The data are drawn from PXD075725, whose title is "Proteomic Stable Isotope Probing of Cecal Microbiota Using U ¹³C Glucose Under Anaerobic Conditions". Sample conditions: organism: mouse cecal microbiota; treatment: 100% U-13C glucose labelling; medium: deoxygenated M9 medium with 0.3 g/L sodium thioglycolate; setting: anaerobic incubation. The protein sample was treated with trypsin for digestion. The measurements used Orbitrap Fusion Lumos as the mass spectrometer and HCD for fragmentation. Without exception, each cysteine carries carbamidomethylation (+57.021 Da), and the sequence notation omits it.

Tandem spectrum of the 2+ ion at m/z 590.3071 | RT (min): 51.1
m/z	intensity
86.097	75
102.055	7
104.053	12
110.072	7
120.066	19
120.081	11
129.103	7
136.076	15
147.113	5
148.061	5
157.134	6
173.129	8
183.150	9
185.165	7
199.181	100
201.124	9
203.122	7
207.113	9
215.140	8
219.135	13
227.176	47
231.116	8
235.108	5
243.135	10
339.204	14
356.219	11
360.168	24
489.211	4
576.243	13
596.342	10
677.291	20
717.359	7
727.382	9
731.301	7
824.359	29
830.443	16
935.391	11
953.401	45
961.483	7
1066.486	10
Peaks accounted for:
  120.066 y1+
  219.135 y2+
  235.108 b2+
  717.359 b7+
  830.443 b8+
  961.483 b9+
  102.055 y1-H2O+
  201.124 y2-H2O+
  207.113 a2+
  339.204 int. PIQ
  596.342 int. PIQSGI
  86.097 L/I immonium
  104.053 M immonium
  136.076 Y immonium
Candidates:
1) YAPIQSGIMVT | secure, 99%
Modified residues: none | Elemental formula: C53H86N12O16S | Mass error: -0.8 ppm | Share of listed intensity explained: 34% | Bonds covered: 5 of 10 | Measured neutral mass: 1178.600 Da | Specificity: one end was not made by the enzyme